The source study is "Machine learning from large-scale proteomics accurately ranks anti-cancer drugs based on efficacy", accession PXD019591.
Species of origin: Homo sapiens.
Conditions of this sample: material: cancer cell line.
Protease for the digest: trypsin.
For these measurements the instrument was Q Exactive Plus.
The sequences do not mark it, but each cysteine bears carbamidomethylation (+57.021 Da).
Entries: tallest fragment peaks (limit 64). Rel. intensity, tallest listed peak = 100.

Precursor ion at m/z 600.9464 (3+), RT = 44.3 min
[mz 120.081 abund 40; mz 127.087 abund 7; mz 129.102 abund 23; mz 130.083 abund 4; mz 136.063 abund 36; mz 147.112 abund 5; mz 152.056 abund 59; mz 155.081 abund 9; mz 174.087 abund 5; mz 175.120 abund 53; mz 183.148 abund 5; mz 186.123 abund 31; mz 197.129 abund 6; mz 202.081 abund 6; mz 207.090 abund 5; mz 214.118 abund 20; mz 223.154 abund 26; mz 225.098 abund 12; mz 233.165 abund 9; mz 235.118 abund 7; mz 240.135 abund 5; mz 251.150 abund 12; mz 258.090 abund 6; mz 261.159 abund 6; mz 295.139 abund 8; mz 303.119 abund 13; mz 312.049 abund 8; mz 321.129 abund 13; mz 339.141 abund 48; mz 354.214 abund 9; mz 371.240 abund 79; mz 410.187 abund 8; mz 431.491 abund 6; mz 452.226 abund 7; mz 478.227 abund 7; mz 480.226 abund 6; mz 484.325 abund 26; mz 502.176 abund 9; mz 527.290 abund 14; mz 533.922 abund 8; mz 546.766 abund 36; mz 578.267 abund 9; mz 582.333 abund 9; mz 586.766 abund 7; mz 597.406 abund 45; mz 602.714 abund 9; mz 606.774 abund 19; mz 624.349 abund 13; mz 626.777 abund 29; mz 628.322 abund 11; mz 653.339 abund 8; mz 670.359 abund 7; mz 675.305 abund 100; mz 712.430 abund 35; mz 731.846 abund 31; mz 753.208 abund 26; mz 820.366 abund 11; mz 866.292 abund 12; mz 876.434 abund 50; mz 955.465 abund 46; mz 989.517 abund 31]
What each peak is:
* 175.120 = y1
* 371.240 = y3
* 186.123 = y3++
* 484.325 = y4
* 597.406 = y5
* 712.430 = y6
* 955.465 = y7
* 478.227 = y7++
* 546.766 = y8++
* 626.777 = y9++
* 675.305 = y10++
* 731.846 = y11++
* 533.922 = y12+++
* 202.081 = b2
* 339.141 = b3
* 452.226 = b4
* 602.714 = b9++
* 354.214 = y3-NH3
* 321.129 = b3-H2O
* 174.087 = a2
* 197.129 = internal PV
* 223.154 = internal HI-CO
* 225.098 = internal SH
* 251.150 = internal HI
* 258.090 = internal PC
* 753.208 = internal PCHY[+79.9663]D
* 866.292 = internal PCHY[+79.9663]DL
Matches:
* NSHIPCHY[+79.9663]DLLPVR | confident, 99%
PTMs: phosphorylation on Y8; Theoretical neutral mass: 1799.8178 Da; Precursor error: -0.3 ppm; Share of listed intensity explained: 60%; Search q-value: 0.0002; Source protein: Multiple epidermal growth factor-like domains protein 10 (MEGF10, Q96KG7)